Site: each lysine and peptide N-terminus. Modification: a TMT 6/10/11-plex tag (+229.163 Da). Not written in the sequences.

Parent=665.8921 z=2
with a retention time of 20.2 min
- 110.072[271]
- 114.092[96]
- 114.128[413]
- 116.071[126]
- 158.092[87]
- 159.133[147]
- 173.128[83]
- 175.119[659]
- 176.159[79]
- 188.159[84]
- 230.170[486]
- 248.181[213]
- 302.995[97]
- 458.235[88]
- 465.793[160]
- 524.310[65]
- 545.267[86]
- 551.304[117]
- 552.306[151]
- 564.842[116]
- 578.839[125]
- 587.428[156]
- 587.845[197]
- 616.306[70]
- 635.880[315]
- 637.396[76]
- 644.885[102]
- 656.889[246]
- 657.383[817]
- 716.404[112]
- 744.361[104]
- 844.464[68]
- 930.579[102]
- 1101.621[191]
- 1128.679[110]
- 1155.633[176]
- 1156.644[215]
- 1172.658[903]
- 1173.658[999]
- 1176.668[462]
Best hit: KQASGPER - high, 99%
Modifications: only the fixed ones
Elemental formula: C51[13C]8H101N15[15N]2O17
Monoisotopic mass: 1329.7770 Da
Precursor error: -5.6 ppm
Share of listed intensity explained: 35%
Cleavages seen: 6 of 7
From protein: Alpha-crystallin B chain (CRYAB, F6SYI2)
Organism: Equus caballus
Assigned peaks: 158.092 is y1-NH3, 175.119 is y1, 230.170 is intact tag, 458.235 is y4, 465.793 is b5++, 545.267 is y5, 578.839 is b7++, 587.428 is b1, 616.306 is y6, 656.889 is prec-H2O++, 657.383 is prec-NH3++, 744.361 is y7, 930.579 is b5

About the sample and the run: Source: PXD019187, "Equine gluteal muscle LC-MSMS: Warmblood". Species of origin: Equus caballus. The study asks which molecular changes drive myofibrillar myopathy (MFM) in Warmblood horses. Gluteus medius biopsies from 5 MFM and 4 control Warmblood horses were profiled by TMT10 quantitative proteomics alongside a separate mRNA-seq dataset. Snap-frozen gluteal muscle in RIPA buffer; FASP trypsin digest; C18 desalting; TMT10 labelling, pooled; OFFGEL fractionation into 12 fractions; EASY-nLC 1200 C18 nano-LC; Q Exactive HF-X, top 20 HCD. Experimental condition: strain: Warmblood; material: gluteus medius muscle; mixed groups: myofibrillar myopathy and control horses in one TMT10 set; extract: RIPA buffer protein extract, tryptic peptides. The digesting enzyme was trypsin.